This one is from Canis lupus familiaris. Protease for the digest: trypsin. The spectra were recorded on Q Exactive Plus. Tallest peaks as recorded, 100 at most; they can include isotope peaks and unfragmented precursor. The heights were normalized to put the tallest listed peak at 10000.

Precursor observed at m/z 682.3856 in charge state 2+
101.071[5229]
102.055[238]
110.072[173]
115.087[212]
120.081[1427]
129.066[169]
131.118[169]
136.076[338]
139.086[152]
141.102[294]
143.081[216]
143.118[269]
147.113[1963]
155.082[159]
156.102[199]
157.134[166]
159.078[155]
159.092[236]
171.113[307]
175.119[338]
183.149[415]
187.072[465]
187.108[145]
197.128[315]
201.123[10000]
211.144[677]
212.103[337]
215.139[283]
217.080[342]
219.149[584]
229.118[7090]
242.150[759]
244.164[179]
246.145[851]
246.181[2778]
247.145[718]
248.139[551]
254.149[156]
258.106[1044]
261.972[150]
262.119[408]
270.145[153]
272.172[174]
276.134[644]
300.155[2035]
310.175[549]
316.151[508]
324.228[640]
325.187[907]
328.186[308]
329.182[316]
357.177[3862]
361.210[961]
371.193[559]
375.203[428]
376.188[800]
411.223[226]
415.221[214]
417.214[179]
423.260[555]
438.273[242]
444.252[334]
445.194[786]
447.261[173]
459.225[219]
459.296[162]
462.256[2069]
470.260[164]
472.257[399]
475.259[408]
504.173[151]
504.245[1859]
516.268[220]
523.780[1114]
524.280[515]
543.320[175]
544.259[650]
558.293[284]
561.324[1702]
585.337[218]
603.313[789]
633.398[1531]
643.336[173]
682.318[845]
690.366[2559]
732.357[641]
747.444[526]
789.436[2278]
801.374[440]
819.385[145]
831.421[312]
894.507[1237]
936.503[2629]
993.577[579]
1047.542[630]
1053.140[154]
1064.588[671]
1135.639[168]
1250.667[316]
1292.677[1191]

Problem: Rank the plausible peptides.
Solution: IDAAVFNPLLYK (secure, 99%)

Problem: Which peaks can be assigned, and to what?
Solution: 147.11 y1, 310.18 y2, 423.26 y3, 633.40 y5, 747.44 y6, 894.51 y7, 993.58 y8, 1250.67 y11, 229.12 b2, 300.16 b3, 371.19 b4, 470.26 b5, 201.12 a2, 242.15 AAV internal, 258.11 DAA internal, 324.23 PLL internal, 325.19 NPL internal, 357.18 DAAV internal, 438.27 NPLL internal, 472.26 FNPL internal, 120.08 imm. F, 136.08 imm. Y